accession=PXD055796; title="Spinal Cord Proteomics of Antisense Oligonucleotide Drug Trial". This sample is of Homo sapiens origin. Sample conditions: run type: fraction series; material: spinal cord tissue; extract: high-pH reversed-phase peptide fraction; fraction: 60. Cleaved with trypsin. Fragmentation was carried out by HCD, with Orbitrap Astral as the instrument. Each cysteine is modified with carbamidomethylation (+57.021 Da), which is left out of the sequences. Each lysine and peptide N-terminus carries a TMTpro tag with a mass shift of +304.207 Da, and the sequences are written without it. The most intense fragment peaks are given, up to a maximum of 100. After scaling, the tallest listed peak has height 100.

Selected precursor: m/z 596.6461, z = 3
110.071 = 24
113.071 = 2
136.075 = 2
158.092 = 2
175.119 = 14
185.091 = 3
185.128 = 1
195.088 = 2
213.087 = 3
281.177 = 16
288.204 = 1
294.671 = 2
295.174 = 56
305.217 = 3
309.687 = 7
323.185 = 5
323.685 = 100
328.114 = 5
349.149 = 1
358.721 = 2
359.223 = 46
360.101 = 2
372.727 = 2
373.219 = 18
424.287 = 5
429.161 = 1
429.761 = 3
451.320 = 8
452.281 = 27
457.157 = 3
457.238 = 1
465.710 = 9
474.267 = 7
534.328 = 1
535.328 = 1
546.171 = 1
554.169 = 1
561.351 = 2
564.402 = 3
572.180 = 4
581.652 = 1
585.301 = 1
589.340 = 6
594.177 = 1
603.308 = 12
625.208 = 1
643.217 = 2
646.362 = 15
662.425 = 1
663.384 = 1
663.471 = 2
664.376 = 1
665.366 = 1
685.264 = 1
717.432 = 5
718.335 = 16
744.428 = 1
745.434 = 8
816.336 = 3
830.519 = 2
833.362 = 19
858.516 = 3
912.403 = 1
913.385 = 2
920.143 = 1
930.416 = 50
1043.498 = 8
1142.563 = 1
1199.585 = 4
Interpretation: FHGVLPDDEDALR
Confidence: 99%
Modified residues: only the fixed ones
Chemical formula: C73[13C]7H123N19[15N]2O25
Error: -0.5 ppm
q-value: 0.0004
From protein: Dystonin (DST, Q03001)
Position in protein: 6947-6959
Species: Homo sapiens
Identified fragments:
- 323.69: b(3)++
- 295.17: b(2)++
- 930.42: y(8)
- 452.28: b(1)
- 110.07: imm(H)
- 833.36: y(7)
- 373.22: b(4)++
- 718.34: y(6)
- 646.36: b(3)
- 175.12: y(1)
- 603.31: y(5)
- 465.71: y(8)++
- 1043.50: y(9)
- 745.43: b(4)
- 474.27: y(4)
- 589.34: b(2)
- 717.43: a(4)
- 424.29: a(1)
- 328.11: int. PDD
- 572.18: int. PDDED
- 1199.59: y(11)
- 213.09: int. PD
- 457.16: int. PDDE
- 185.09: int. PD-CO
- 429.76: b(5)++
- 858.52: b(5)
- 816.34: y(7)-NH3
- 643.22: int. PDDEDA
- 195.09: int. HG
- 830.52: a(5)
- 360.10: int. DDE
- 913.39: y(8)-NH3
- 158.09: y(1)-NH3
- 561.35: a(2)
- 912.40: y(8)-H2O
- 457.24: y(4)-NH3
- 288.20: y(2)
- 1142.56: y(10)
- 585.30: y(5)-H2O
- 185.13: int. AL